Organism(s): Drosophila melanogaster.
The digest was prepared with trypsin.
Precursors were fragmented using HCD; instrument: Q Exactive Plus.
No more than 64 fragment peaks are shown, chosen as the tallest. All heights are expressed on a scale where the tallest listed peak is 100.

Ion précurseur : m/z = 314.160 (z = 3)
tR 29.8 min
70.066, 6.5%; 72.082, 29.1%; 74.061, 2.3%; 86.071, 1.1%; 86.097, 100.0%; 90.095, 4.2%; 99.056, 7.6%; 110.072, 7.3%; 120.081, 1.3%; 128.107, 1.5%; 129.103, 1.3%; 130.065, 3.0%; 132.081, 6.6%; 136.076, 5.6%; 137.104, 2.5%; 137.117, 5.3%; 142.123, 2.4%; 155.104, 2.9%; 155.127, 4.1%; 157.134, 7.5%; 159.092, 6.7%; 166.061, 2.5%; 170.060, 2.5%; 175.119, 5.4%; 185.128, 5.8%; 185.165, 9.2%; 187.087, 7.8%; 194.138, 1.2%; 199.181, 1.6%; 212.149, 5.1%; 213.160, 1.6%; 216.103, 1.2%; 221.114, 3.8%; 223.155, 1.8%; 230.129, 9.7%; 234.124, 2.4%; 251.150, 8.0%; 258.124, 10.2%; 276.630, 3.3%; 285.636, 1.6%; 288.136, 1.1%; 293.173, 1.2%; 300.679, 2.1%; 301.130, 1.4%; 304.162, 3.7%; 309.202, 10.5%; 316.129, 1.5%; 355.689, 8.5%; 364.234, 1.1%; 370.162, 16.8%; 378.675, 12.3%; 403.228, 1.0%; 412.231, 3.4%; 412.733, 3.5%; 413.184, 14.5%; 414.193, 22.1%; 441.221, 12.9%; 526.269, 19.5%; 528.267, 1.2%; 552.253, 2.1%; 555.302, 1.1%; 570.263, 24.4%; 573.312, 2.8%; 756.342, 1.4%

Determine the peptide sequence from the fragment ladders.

From precursor m/z 314.160 and charge 3+, the neutral mass comes to 939.458 Da.

y ions: C-terminus first, starting mass water plus a proton (19.018):
y1 175.119: +156.101 = R
y2 304.162: +129.043 = E
y3 441.221: +137.059 = H
y4 570.263: +129.042 = E
y5 756.342: +186.079 = W
Interval from the last y ion to the full peptide (MH+): 184.12 = a gap that fits A + L/I (order open)

Together the steps give [184.12 Da]WEHER, with each open stretch written as its mass.

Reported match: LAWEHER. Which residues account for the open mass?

LA accounts for the 184.12 gap (calc. 184.121).
The whole peptide comes to 939.456 Da, against 939.458 measured.

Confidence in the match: 99%
Fragment annotation: 86.097 imm. L/I; 110.072 imm. H; 157.134 a2; 159.092 imm. W; 175.119 y1; 185.128 b2; 221.114 y3++; 230.129 int AW-CO; 258.124 int AW; 276.630 y4-H2O++; 285.636 y4++; 288.136 int WE-CO; 304.162 y2; 316.129 int WE; 370.162 y5-NH3++; 378.675 y5++; 414.193 y6++; 441.221 y3; 552.253 y4-H2O; 570.263 y4; 756.342 y5